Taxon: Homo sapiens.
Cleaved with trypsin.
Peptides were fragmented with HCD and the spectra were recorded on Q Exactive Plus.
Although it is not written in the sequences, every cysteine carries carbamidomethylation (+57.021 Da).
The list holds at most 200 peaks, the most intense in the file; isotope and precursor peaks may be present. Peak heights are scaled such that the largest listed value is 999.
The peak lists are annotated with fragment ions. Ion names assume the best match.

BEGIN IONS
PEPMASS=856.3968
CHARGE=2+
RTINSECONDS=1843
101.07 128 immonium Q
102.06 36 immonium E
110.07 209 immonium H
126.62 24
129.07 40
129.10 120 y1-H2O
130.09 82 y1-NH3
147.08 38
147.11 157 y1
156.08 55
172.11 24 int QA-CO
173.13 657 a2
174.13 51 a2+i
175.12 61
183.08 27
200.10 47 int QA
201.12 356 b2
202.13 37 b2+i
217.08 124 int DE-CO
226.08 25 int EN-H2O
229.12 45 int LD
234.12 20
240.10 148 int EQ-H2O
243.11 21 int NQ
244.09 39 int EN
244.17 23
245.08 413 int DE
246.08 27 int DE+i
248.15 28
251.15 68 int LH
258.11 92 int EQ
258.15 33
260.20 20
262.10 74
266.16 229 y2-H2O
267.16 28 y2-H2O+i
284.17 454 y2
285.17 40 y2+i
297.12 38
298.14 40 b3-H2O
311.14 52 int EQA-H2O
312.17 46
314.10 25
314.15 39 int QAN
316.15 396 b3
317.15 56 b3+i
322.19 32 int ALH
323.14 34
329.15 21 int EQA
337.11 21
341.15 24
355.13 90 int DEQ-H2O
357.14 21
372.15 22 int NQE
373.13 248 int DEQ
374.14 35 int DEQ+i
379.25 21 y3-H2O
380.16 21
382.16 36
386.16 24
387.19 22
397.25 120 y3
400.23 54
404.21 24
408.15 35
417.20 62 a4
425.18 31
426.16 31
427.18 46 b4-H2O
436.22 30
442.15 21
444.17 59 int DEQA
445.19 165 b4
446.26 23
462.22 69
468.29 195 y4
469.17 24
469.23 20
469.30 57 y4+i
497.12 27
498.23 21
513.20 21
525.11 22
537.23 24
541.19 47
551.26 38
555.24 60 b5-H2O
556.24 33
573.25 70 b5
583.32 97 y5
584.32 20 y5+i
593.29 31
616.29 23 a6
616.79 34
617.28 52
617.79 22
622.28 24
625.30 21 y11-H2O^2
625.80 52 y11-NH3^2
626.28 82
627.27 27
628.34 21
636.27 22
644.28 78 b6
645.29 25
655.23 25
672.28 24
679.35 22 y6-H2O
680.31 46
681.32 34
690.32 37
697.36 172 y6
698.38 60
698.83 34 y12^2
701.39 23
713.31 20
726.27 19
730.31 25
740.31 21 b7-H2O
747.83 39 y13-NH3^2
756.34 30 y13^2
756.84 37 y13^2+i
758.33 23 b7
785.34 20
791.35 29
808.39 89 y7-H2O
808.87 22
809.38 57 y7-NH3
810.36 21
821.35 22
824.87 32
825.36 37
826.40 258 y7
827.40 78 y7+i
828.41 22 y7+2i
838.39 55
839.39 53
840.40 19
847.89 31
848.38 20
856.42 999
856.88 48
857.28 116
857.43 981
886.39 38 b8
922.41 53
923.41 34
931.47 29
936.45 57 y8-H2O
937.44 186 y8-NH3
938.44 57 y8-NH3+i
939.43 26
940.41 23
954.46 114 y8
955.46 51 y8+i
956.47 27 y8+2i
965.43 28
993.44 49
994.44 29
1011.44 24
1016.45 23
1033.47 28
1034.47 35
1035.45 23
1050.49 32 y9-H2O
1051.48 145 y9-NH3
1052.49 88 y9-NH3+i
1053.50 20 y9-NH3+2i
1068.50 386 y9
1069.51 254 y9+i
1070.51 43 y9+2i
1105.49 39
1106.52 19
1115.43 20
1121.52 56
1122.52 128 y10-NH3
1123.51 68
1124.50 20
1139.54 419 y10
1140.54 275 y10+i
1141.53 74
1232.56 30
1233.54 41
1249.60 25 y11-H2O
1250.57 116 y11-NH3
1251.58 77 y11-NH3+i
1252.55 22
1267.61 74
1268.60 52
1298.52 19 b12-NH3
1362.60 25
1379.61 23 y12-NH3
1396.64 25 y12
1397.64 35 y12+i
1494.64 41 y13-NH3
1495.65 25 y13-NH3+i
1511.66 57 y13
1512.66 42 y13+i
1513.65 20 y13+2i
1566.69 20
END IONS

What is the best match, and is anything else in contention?
SLDEQANQENDALHK - 99%

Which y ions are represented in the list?
y1, y2, y3, y4, y5, y6, y7, y8, y9, y10, y12 and y13.

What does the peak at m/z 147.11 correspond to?
m/z 147.11 represents y1, namely the last residue (K), charge 1+.

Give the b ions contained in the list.
b2, b3, b4, b5, b6, b7 and b8.